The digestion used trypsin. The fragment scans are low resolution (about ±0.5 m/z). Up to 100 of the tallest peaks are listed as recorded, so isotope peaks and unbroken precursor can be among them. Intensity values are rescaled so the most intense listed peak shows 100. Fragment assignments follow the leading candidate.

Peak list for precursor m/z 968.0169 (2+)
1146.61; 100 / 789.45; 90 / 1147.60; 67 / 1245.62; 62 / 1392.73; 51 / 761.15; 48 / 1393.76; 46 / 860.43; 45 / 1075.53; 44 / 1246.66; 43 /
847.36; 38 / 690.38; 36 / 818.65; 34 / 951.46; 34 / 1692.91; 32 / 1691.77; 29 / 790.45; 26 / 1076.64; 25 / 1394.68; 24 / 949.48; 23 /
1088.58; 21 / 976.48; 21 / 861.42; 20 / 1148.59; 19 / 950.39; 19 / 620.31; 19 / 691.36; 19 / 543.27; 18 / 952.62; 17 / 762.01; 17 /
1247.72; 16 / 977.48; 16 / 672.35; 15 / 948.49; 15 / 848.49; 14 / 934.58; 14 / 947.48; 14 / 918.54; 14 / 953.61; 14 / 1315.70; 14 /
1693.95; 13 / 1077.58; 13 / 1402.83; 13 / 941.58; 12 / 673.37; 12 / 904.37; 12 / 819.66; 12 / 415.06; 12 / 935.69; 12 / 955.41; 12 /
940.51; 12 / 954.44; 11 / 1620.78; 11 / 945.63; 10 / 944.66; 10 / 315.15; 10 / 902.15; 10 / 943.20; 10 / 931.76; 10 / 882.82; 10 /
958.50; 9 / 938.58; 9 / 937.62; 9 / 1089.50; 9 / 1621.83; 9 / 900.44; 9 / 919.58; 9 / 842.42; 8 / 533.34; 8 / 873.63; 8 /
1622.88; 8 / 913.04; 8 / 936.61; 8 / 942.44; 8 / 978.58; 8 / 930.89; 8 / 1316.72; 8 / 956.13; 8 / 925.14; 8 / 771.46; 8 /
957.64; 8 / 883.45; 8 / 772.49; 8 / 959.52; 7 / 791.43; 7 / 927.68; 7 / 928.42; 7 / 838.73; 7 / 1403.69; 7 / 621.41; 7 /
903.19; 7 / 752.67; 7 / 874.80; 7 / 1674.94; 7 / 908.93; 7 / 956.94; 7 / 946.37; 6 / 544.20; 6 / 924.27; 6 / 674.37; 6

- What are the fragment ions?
  1146.61 y11, 789.45 b7, 1147.60 y11 isotope, 1245.62 y12, 1392.73 y13, 761.15 y14²⁺, 1393.76 y13 isotope, 860.43 b8, 1075.53 y10, 1246.66 y12 isotope, 847.36 y8, 690.38 b6, 818.65 y15²⁺, 1692.91 b16 isotope, 1691.77 b16, 790.45 b7 isotope, 1076.64 y10 isotope, 1088.58 b10, 976.48 y9, 861.42 b8 isotope, 620.31 y6, 691.36 b6 isotope, 543.27 b5, 977.48 y9 isotope, 672.35 b6-H2O, 848.49 y8 isotope, 918.54 y17²⁺, 1315.70 b12, 1402.83 b13, 941.58 b9-H2O, 415.06 b4, 1620.78 b15, 315.15 y3, 958.50 y9-H2O, 1089.50 b10 isotope, 1621.83 b15 isotope, 842.42 b8-H2O, 533.34 y5, 1316.72 b12 isotope, 771.46 b7-H2O, 883.45 y16²⁺, 1403.69 b13 isotope, 621.41 y6 isotope, 1674.94 b16-NH3, 544.20 b5 isotope

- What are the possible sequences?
  #1 VAEDKFVAVENLSFAAPK | almost certain, 99%

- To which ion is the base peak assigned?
  The ion at m/z 1146.61 is y11, corresponding to the last 11 residues (AVENLSFAAPK), charge 1+.

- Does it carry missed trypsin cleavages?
  1 (after K5).